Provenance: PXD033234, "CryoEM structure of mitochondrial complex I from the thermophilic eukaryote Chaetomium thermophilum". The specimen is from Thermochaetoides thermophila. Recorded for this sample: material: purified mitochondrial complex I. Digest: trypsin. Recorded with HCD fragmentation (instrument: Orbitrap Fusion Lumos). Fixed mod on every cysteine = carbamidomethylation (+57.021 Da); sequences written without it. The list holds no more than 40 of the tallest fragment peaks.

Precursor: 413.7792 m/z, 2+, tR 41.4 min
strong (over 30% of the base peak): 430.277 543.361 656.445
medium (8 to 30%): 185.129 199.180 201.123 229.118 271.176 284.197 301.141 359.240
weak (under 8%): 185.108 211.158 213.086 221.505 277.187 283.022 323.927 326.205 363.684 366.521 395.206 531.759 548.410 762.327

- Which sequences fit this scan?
  GLLLAAIR (prob. 0.99)

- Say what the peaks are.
  185.129 [internal LA] | 271.176 [y2-NH3] | 284.197 [b3] | 359.240 [y3] | 430.277 [y4] | 543.361 [y5] | 656.445 [y6]

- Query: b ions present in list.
  b3.

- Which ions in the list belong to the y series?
  y3, y4, y5 and y6.

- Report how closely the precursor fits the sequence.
  Error in ppm: +0.3 (calculated m/z 413.7791).